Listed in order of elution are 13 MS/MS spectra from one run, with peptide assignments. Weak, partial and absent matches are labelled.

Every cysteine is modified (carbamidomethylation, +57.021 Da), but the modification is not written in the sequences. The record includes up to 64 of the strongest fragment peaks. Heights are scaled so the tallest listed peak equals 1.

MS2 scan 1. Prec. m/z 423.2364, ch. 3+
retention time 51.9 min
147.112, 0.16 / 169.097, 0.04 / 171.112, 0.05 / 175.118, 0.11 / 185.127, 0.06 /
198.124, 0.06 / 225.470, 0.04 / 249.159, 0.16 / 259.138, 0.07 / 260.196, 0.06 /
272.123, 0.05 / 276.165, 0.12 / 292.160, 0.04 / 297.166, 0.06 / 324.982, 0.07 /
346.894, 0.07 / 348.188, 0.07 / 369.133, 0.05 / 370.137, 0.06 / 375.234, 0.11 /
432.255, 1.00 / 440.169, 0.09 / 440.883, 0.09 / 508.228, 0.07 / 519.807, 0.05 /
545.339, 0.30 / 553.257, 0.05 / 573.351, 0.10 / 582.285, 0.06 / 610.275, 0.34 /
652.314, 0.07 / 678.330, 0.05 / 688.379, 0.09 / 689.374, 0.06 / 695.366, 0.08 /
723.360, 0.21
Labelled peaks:
171.112,int IG
175.118,y1
185.127,int AI
259.138,y2-NH3
276.165,y2
369.133,b3
375.234,y3
432.255,y4
440.169,b4
545.339,y5
553.257,b5
610.275,b6
695.366,a7
723.360,b7
Best candidate: ACHAIGLIGVTR (prob. 0.99)
Calculated monoisotopic mass: 1266.6867 Da | Cleavages seen: 9 of 11 | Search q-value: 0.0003

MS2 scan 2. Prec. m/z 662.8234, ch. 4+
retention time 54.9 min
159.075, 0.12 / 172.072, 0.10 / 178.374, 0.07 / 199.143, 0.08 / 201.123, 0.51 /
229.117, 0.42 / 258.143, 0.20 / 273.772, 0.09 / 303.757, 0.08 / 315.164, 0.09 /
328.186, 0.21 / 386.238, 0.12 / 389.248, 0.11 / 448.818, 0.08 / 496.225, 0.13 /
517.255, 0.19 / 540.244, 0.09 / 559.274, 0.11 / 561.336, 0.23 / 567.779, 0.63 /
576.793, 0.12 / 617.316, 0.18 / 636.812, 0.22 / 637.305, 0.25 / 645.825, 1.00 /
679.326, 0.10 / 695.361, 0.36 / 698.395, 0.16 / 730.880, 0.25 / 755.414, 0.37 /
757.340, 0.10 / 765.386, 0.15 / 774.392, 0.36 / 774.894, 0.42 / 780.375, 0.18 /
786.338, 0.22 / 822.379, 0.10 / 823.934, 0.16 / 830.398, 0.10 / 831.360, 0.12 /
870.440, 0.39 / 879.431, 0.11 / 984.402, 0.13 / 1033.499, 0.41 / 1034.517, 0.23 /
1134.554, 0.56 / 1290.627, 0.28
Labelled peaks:
159.075,int SA
201.123,int ID-CO
229.117,int ID
328.186,b3
517.255,b9²⁺
559.274,b10-NH3²⁺
567.779,b10²⁺
617.316,b6
636.812,b11-H2O²⁺
637.305,b11-NH3²⁺
645.825,b11²⁺
730.880,b13²⁺
755.414,b7-H2O
1033.499,b9
1134.554,b10
1290.627,b11
Best candidate: VIDSTTREMTRGLTSACEQDLHK (prob. 0.80)

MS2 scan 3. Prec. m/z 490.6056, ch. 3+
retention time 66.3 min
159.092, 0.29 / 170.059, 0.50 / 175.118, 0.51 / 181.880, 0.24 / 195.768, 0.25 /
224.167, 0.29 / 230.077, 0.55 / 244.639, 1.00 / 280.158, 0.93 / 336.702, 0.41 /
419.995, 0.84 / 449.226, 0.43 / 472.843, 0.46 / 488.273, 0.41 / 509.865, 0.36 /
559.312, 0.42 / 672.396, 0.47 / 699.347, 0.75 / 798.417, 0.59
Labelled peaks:
244.639,b4²⁺
280.158,b5²⁺
336.702,b6²⁺
488.273,b4
559.312,b5
672.396,b6
699.347,y7
798.417,y8
Best candidate: RPPHALVSFGFGGK (prob. 0.90)
Calculated monoisotopic mass: 1468.7939 Da | Cleavages seen: 4 of 13 | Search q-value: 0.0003

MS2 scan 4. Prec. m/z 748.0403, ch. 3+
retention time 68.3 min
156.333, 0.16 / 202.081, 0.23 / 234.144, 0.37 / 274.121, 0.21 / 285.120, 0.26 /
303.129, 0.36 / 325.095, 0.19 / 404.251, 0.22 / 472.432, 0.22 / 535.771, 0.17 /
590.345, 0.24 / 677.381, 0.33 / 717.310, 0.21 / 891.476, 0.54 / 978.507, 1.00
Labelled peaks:
202.081,b2
234.144,y2
285.120,b3-H2O
303.129,b3
404.251,y4
590.345,y6
677.381,y7
891.476,y9
978.507,y10
Best candidate: SNTIAASSSSSASISDVSSVAVSK (prob. 0.90)
Calculated monoisotopic mass: 2241.0972 Da | Cleavages seen: 8 of 23 | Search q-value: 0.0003

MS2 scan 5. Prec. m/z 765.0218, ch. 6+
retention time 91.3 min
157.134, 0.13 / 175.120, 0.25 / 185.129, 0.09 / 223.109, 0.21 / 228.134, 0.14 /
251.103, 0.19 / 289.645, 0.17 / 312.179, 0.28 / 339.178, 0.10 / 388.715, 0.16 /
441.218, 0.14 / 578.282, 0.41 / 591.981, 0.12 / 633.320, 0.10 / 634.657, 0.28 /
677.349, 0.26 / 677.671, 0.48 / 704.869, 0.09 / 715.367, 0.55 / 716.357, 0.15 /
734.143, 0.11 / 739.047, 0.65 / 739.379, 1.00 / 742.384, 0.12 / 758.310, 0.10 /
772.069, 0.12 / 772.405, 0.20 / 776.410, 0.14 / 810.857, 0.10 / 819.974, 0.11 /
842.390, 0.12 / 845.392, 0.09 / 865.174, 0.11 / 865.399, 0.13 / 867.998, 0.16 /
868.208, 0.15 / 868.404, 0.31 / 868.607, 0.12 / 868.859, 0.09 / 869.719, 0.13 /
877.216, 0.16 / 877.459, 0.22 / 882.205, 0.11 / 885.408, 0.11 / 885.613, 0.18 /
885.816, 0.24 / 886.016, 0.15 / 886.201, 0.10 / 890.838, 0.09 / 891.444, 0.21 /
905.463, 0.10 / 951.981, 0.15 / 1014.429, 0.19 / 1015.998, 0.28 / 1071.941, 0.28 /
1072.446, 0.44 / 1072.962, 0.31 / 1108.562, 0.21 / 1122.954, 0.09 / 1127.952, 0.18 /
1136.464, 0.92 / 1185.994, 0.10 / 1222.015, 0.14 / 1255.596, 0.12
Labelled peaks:
157.134,int AI-CO
175.120,y1
185.129,int AI
223.109,a2
251.103,b2
289.645,y4²⁺
312.179,y2
339.178,y5²⁺
388.715,y6²⁺
441.218,y3
578.282,y4
634.657,y16³⁺
677.349,y5
677.671,y17³⁺
715.367,y18³⁺
739.047,y19³⁺
739.379,y19³⁺+i
772.069,y20³⁺
772.405,y20³⁺+i
810.857,b13²⁺
891.444,y7
1014.429,b16²⁺
1015.998,y17²⁺
1071.941,b17²⁺
1072.446,b17²⁺+i
1127.952,b18-NH3²⁺
1136.464,b18²⁺
1185.994,b19²⁺
Best candidate: YSLQEDQHQPQHEDYEDEVAIEETPREEVAVDVVHEHR (prob. 0.90)
Calculated monoisotopic mass: 4584.0702 Da | Cleavages seen: 16 of 37 | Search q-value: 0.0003

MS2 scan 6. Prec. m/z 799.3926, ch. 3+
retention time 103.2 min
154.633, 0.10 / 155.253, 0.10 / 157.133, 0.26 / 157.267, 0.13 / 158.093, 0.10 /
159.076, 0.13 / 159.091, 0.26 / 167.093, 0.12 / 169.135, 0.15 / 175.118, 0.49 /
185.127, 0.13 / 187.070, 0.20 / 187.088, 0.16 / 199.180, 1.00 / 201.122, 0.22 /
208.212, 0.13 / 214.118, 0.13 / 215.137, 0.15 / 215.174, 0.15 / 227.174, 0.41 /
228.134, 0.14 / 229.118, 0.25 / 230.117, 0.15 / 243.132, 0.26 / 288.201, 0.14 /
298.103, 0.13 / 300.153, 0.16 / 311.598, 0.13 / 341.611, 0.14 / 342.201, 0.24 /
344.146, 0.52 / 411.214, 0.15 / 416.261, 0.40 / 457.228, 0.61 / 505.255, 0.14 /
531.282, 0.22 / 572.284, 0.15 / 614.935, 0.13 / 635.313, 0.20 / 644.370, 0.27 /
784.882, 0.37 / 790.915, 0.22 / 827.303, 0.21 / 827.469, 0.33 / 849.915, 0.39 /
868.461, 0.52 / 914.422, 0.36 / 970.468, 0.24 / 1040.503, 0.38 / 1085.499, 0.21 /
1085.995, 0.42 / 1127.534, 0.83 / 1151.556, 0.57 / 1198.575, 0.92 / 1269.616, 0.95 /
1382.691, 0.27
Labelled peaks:
157.133,int IA-CO
158.093,y1-NH3
159.076,int AS
175.118,y1
185.127,int IA
187.070,int EG
199.180,a2
201.122,int LD-CO
215.137,int LE-CO
227.174,b2
229.118,int LD
243.132,int LE
300.153,int GEI
342.201,b3
344.146,int LDD
416.261,y3
457.228,b4
531.282,y4
635.313,y12²⁺
644.370,y5
784.882,y15²⁺
868.461,y7
970.468,y18²⁺
1040.503,y9
1085.499,y20²⁺
1085.995,y20²⁺+i
1127.534,b10
1198.575,b11
1269.616,b12
1382.691,y13
Best candidate: LLDDLEEGEIAASGDSHIDLQR (prob. 0.99)
Calculated monoisotopic mass: 2395.1503 Da | Cleavages seen: 14 of 21 | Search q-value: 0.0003

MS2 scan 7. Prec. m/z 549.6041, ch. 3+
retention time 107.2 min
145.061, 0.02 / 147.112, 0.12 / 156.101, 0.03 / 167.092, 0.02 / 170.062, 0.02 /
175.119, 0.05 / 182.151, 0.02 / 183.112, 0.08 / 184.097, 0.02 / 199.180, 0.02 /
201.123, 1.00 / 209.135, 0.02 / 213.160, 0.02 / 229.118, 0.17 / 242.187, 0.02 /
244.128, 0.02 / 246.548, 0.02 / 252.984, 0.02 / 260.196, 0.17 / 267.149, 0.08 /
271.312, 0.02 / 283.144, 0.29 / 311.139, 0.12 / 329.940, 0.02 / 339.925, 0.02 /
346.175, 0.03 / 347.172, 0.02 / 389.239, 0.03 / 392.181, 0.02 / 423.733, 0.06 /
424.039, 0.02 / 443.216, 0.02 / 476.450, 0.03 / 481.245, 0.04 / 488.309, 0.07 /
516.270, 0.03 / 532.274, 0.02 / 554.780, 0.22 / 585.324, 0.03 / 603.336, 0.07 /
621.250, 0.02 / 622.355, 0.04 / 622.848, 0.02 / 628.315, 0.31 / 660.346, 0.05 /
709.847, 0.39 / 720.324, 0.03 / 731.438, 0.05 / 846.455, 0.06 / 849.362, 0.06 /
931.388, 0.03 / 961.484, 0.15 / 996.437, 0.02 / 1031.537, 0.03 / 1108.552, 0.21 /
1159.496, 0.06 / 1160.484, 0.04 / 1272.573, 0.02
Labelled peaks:
147.112,y1
201.123,a2
229.118,b2
242.187,y2-H2O
244.128,int DK
260.196,y2
283.144,int YF-CO
311.139,int YF
389.239,y3
392.181,b3
423.733,y7²⁺
481.245,y8²⁺
488.309,y4
554.780,y9²⁺
585.324,y5-H2O
603.336,y5
628.315,y10²⁺
709.847,y11²⁺
731.438,y6
846.455,y7
961.484,y8
1108.552,y9
1159.496,b9
Best candidate: DLYFFDDKDVELK (prob. 0.99)
Calculated monoisotopic mass: 1645.7876 Da | Cleavages seen: 11 of 12 | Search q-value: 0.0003

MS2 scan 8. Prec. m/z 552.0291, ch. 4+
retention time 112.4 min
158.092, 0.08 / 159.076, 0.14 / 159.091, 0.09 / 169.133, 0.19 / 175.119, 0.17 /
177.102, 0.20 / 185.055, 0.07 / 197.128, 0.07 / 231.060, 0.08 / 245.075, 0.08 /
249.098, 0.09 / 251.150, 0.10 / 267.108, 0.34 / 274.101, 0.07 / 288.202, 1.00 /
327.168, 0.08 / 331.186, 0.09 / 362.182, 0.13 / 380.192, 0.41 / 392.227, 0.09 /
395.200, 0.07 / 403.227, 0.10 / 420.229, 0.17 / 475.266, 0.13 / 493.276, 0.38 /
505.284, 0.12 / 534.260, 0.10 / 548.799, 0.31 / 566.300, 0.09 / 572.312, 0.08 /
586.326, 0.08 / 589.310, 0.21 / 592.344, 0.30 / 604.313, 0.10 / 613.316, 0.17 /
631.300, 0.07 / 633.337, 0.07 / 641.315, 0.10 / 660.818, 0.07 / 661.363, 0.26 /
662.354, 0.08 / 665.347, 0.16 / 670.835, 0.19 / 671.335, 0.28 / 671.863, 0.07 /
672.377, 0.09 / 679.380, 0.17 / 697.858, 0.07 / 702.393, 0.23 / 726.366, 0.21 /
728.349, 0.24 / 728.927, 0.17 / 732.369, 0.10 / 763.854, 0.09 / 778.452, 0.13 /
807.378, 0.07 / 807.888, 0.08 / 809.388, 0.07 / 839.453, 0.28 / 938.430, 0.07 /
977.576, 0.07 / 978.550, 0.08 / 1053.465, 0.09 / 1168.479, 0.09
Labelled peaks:
158.092,y1-NH3
159.076,int SA
159.091,W immonium
175.119,y1
231.060,int DD
245.075,int DE
249.098,b2-H2O
251.150,int HI
267.108,b2
274.101,int SAD
288.202,y2
331.186,b6-H2O²⁺
362.182,b3-H2O
380.192,b3
395.200,int SGIH
403.227,y3
420.229,y6²⁺
475.266,b4-H2O
493.276,b4
505.284,y8²⁺
548.799,y9²⁺
589.310,y4
592.344,b5
604.313,y10-H2O²⁺
613.316,y10²⁺
661.363,b6-H2O
670.835,y11²⁺
671.335,y11²⁺+i
679.380,b6
702.393,y5
728.349,y12²⁺
763.854,y13²⁺
807.378,y14²⁺
839.453,y6
Best candidate: EHILVSADDESGIHLWDLR (prob. 0.99)
Calculated monoisotopic mass: 2204.0862 Da | Cleavages seen: 16 of 18 | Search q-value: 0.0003

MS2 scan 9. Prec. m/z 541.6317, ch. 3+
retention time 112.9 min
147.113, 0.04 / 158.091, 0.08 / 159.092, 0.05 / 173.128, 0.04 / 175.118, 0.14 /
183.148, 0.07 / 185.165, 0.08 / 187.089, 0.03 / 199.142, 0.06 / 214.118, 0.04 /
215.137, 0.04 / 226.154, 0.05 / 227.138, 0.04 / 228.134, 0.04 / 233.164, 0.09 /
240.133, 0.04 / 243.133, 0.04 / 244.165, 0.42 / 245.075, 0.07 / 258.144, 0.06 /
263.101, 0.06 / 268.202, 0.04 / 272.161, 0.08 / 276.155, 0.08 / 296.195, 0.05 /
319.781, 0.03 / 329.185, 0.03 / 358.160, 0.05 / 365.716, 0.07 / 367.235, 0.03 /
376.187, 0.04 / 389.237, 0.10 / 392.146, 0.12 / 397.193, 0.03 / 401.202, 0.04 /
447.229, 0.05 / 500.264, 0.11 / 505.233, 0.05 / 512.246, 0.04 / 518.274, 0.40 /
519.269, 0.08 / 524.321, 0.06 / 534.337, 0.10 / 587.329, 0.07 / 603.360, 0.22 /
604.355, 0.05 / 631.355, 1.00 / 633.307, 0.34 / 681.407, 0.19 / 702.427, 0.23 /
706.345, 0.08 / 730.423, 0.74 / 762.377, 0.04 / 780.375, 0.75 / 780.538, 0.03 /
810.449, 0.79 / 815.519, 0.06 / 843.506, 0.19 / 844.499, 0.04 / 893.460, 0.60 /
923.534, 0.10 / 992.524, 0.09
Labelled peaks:
147.113,y1
215.137,int TL
243.133,int EI
245.075,int DE
258.144,y2-H2O
263.101,int FD
276.155,y2
358.160,int DEI
365.716,b6²⁺
376.187,int LFD
389.237,y3
392.146,int FDE
447.229,y7²⁺
500.264,b4-H2O
518.274,b4
603.360,a5
631.355,b5
633.307,y5
702.427,a6
730.423,b6
780.375,y6
843.506,b7
893.460,y7
992.524,y8
Best candidate: RPYTLVLFDEIEK (prob. 0.99)
Calculated monoisotopic mass: 1621.8716 Da | Cleavages seen: 8 of 12 | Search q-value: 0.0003

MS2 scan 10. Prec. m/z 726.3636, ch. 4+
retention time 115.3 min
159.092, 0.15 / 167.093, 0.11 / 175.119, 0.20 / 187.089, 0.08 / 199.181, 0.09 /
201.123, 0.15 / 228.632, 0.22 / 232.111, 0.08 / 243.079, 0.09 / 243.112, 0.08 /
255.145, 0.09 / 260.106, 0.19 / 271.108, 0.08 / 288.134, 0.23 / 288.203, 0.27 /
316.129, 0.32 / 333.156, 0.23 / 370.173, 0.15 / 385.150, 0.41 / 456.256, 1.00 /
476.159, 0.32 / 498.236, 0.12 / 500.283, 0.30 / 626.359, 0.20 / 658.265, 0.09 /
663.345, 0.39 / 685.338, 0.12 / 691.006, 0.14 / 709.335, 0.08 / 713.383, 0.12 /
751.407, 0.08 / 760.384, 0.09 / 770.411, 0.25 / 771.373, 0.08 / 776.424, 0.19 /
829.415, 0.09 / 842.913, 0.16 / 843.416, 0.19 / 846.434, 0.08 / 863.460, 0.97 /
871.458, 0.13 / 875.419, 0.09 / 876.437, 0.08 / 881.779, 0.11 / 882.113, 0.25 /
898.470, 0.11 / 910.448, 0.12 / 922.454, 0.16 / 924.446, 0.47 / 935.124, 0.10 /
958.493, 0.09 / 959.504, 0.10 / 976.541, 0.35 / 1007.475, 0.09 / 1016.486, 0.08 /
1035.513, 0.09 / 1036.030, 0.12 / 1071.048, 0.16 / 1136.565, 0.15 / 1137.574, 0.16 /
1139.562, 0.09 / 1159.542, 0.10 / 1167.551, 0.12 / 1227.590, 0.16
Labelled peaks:
175.119,y1
228.632,y4²⁺
232.111,a2
255.145,y2-NH3
260.106,b2
456.256,y4
626.359,y6
770.411,y8
842.913,b14²⁺
843.416,b14²⁺+i
871.458,y9
881.779,y24³⁺
882.113,y24³⁺+i
924.446,b15²⁺
935.124,y25³⁺
958.493,y10
959.504,y10+i
1007.475,b17-H2O²⁺
1016.486,b17²⁺
1071.048,y20²⁺
1167.551,b21²⁺
Best candidate: VCFFAHANEELRPLYPSTGSGLPSPR (prob. 0.99)
Calculated monoisotopic mass: 2901.4232 Da | Cleavages seen: 12 of 25 | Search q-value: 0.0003

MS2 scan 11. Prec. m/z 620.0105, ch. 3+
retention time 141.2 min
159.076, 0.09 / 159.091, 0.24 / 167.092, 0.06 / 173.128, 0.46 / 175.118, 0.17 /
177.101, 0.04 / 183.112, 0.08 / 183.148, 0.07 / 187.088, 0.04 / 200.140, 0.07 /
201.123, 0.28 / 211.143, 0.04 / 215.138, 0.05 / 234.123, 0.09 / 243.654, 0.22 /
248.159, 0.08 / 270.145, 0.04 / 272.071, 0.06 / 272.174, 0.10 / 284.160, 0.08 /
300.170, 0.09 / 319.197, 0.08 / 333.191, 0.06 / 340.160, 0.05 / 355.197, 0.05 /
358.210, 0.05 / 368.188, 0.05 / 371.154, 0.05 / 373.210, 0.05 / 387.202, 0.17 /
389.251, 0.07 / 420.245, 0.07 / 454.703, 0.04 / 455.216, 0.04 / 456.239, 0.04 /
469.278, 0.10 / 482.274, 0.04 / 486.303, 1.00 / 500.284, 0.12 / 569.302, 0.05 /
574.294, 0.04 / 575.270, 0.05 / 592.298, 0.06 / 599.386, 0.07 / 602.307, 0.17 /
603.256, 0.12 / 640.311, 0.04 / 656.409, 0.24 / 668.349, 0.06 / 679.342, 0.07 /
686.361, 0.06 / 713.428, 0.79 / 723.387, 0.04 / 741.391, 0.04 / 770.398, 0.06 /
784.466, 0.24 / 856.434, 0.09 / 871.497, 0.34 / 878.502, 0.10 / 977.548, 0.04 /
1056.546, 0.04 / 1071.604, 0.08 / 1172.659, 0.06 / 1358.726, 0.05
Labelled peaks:
159.076,int SA
159.091,W immonium
173.128,a2
175.118,y1
183.112,b2-H2O
183.148,int IP-CO
201.123,b2
211.143,int IP
215.138,int LT
243.654,y4²⁺
272.174,int WL-CO
300.170,int WL
387.202,b3
389.251,y3
469.278,y4-NH3
482.274,b4-H2O
486.303,y4
500.284,b4
599.386,y5
656.409,y6
668.349,b5-H2O
686.361,b5
713.428,y7
784.466,y8
856.434,b7-H2O
871.497,y9
1056.546,b9-H2O
1071.604,y11
1172.659,y12
1358.726,y13
Best candidate: TVWLWTSLSAGGIPLTR (prob. 0.99)
Calculated monoisotopic mass: 1857.0149 Da | Cleavages seen: 13 of 16 | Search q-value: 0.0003

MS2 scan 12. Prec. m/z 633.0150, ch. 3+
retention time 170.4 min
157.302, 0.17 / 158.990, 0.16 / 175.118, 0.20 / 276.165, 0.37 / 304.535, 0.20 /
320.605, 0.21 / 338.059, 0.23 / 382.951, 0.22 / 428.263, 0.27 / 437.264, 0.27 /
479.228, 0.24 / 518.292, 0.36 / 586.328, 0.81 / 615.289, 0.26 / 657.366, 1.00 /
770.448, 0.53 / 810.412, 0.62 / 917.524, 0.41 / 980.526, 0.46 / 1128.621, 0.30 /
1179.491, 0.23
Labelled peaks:
175.118,y1
428.263,y4
586.328,y6
657.366,y7
770.448,y8
810.412,b8
917.524,y9
980.526,b10
Best candidate: SPNPVMALVAFLASAVGPR (prob. 0.90)
Calculated monoisotopic mass: 1896.0291 Da | Cleavages seen: 7 of 18 | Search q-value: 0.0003

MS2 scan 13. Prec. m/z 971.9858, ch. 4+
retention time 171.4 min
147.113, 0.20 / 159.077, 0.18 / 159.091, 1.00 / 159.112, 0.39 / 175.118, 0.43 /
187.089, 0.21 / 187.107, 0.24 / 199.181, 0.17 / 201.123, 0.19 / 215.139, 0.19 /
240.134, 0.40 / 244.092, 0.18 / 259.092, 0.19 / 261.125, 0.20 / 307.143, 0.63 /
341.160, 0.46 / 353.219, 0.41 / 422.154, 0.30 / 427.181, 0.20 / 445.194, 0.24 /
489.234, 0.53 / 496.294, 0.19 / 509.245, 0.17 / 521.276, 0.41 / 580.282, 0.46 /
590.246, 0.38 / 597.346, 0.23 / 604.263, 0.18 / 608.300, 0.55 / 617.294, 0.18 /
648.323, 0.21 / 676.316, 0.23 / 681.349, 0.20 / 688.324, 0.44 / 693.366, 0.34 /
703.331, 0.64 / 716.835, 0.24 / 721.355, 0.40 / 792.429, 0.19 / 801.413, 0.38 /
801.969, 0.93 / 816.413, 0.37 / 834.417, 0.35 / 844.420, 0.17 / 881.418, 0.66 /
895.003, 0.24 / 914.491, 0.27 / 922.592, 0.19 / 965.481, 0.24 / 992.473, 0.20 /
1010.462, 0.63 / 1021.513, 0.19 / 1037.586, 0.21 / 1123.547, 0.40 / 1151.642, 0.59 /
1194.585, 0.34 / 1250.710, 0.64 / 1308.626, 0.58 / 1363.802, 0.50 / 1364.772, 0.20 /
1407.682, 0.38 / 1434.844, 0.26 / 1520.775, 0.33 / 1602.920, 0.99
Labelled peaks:
147.113,y1
159.112,a2
187.107,b2
307.143,y2
422.154,int EEY
427.181,b4-H2O
445.194,b4
489.234,int PYID
521.276,y4
590.246,b5-H2O
608.300,y5
617.294,int PYIDQ
688.324,int PYIDQA
703.331,b6-H2O
801.413,y14-H2O²⁺
816.413,b7-H2O
834.417,b7
881.418,y7
1010.462,y8
1123.547,y9
1194.585,y10
1308.626,y11
1407.682,y12
1520.775,y13
Best candidate: SVEEYLLPYIDQALSDQTEAVIVNALECLSTLCK (prob. 0.90)
Calculated monoisotopic mass: 3883.9111 Da | Cleavages seen: 14 of 33 | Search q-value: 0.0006

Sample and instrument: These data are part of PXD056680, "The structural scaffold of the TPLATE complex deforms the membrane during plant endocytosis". This one is from Arabidopsis thaliana. Proteins were proteolysed with trypsin.